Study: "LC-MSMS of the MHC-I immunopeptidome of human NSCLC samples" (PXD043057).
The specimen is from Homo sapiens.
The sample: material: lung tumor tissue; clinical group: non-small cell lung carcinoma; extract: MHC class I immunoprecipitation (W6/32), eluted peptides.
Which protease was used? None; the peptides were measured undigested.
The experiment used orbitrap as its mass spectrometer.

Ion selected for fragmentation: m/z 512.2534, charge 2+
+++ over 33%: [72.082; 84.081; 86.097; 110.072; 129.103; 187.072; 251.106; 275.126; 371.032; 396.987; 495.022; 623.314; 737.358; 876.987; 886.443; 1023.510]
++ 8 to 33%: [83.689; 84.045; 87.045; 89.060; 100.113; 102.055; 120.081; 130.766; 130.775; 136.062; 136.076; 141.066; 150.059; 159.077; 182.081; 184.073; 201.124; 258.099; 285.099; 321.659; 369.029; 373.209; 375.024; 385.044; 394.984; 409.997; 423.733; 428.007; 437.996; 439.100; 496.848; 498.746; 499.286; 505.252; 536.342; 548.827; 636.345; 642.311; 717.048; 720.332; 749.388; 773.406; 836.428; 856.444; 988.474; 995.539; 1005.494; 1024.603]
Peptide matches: {"HHADKALTM": "90%"}
Modifications: none; Calculated mass: 1022.4967 Da; Precursor error: -4.4 ppm; Explained intensity: 31%; Cleavages seen: 4 of 8; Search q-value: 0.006; Species: Homo sapiens
Fragment ions:
mz,ion
84.081,immonium K-NH3
86.097,immonium L/I
110.072,immonium H
150.059,y1
251.106,y2
275.126,b2
321.659,b6-H2O++
642.311,b6-H2O
749.388,y7
773.406,b7
856.444,b8-H2O
886.443,y8
1023.510,precursor